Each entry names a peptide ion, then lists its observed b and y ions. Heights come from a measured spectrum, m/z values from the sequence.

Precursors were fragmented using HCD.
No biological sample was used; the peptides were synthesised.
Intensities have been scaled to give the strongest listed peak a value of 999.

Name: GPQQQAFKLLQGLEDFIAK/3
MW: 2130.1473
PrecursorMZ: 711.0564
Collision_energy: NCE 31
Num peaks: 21
147.113 509 y1
155.081 133 b2
218.150 498 y2
283.140 209 b3
411.199 202 b4
478.302 174 y4
499.775 440 b9^2
539.257 246 b5
556.317 351 b10^2
610.294 265 b6
722.372 261 y6
757.363 324 b7
796.956 256 y14^2
827.433 456 b15^2
835.456 201 y7
860.985 248 y15^2
885.458 239 b8
892.477 999 y8
1020.536 570 y9
1133.620 402 y10
1246.704 272 y11

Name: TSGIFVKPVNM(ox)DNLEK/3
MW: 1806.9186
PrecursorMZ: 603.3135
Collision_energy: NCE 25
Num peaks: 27
147.113 27 y1
189.087 280 b2
246.108 175 b3
276.155 10 y2
359.193 119 b4
383.176 3 y6^2
440.197 7 y7^2
503.282 22 y4
506.261 23 b5
538.258 55 y9^2
602.306 167 y10^2
605.329 12 b6
618.309 12 y5
651.840 182 y11^2
725.374 999 y12^2
733.424 3 b7
765.345 10 y6
766.893 6 b14^2
781.916 125 y13^2
810.427 787 y14^2
853.943 143 y15^2
879.388 19 y7
929.545 4 b9
978.456 4 y8
1043.588 2 b10
1075.509 173 y9
1203.604 17 y10

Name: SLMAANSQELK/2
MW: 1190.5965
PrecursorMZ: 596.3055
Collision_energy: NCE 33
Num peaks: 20
147.113 122 y1
201.123 999 b2
260.197 118 y2
332.164 251 b3
359.690 4 y6^2
389.239 98 y3
395.209 11 y7^2
403.201 72 b4
430.727 12 y8^2
474.238 17 b5
496.247 57 y9^2
517.298 82 y4
552.790 3 y10^2
588.281 5 b6
604.330 188 y5
675.313 5 b7
718.373 351 y6
789.410 708 y7
860.447 940 y8
991.488 624 y9

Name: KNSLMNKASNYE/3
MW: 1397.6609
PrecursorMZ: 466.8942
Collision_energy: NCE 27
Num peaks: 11
148.060 999 y1
243.145 79 b2
311.124 150 y2
330.177 60 b3
443.261 262 b4
487.758 68 b9^2
544.779 358 b10^2
574.302 98 b5
626.311 191 b11^2
688.345 64 b6
825.374 29 y7

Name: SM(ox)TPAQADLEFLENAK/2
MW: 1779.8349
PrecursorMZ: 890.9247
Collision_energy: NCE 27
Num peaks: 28
147.113 65 y1
218.150 77 y2
235.075 813 b2
332.193 193 y3
336.122 633 b3
433.175 13 b4
461.235 211 y4
504.212 56 b5
574.320 170 y5
632.271 59 b6
639.322 56 y11^2
674.841 17 y12^2
703.308 60 b7
721.388 265 y6
723.367 999 y13^2
773.891 582 y14^2
850.430 248 y7
931.419 18 b9
963.515 190 y8
1060.462 30 b10
1078.542 337 y9
1149.579 496 y10
1207.530 14 b11
1277.637 245 y11
1348.674 143 y12
1445.727 770 y13
1546.775 152 y14
1634.737 9 b15

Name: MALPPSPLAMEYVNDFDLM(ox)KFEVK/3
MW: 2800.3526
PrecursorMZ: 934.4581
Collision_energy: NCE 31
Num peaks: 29
147.113 289 y1
203.085 999 b2
246.181 314 y2
316.169 365 b3
375.224 100 y3
413.222 89 b4
513.270 38 y8^2
522.292 236 y4
586.805 109 y9^2
597.307 62 b6
644.318 70 y10^2
650.387 233 y5
694.359 203 b7
701.340 71 y11^2
750.874 47 y12^2
797.423 166 y6
807.443 56 b8
910.507 112 y7
997.966 85 y16^2
1009.521 69 b10
1025.534 112 y8
1103.034 203 y18^2
1138.563 37 b11
1146.550 80 y19^2
1172.602 104 y9
1195.076 154 y20^2
1243.603 355 y21^2
1287.629 95 y10
1401.672 136 y11